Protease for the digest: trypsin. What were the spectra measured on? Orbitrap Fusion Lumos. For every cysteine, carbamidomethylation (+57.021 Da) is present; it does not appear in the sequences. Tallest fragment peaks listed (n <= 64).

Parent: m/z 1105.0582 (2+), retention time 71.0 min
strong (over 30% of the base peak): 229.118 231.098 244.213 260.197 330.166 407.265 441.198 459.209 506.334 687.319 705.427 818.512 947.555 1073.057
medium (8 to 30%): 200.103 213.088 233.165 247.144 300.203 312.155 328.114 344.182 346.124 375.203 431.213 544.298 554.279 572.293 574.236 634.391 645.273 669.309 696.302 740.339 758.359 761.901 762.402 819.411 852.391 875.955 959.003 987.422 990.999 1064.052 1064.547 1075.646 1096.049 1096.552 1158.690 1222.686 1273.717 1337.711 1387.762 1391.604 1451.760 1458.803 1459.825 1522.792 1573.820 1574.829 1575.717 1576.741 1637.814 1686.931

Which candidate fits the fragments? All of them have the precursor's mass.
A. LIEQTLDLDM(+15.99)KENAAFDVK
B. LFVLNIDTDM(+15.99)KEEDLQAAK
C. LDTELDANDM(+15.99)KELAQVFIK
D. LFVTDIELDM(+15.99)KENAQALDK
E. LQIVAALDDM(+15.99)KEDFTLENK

Final answer: C, LDTELDANDM(+15.99)KELAQVFIK.

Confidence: high
Ion assignments:
y2	260.197
y3	407.265
y4	506.334
y5	634.391
y6	705.427
y7	818.512
y8	947.555
y9	1075.646
y10	1222.686
y11	1337.711
y12	1451.760
y13	1522.792
y13^2+	761.901
y14	1637.814
y14^2+	819.411
y15^2+	875.955
y17^2+	990.999
b2	229.118
b3	330.166
b4	459.209
b5	572.293
b6	687.319
b7	758.359
b9	987.422
b12	1391.604
b12^2+	696.302
b14	1575.717
b15^2+	852.391
y10-64	1158.690
y11-64	1273.717
y12-64	1387.762
y13-64	1458.803
y14-64	1573.820
y17-64^2+	959.003
b3-18	312.155
b4-18	441.198
b5-18	554.279
b6-18	669.309
b7-18	740.339
a4	431.213
a5	544.298
p-64^2+	1073.057
p-18^2+	1096.049
p-17^2+	1096.552
internal AQ	200.103
internal TE-18	213.088
internal TE	231.098
internal VF	247.144
internal DTE-18	328.114
internal TEL	344.182
internal DTE	346.124
internal QVF	375.203
y13^2+ isotope	762.402
y14-64 isotope	1574.829